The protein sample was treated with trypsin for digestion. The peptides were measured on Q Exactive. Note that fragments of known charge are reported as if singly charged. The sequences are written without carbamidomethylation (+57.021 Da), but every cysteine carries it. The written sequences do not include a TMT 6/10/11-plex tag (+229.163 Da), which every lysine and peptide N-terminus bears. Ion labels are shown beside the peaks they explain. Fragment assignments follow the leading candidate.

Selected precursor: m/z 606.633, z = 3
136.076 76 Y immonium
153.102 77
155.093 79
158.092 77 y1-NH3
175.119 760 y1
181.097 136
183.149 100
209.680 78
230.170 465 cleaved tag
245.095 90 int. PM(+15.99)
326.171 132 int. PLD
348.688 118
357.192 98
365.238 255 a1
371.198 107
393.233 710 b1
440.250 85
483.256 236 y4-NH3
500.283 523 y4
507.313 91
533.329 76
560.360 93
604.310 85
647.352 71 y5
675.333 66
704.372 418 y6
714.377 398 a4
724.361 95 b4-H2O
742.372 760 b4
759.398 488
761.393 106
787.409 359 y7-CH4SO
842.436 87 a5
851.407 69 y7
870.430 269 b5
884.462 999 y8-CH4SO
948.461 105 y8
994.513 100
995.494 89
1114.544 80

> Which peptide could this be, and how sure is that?
YPDHQPM(+15.99)GFPLDR
Estimated probability: 99%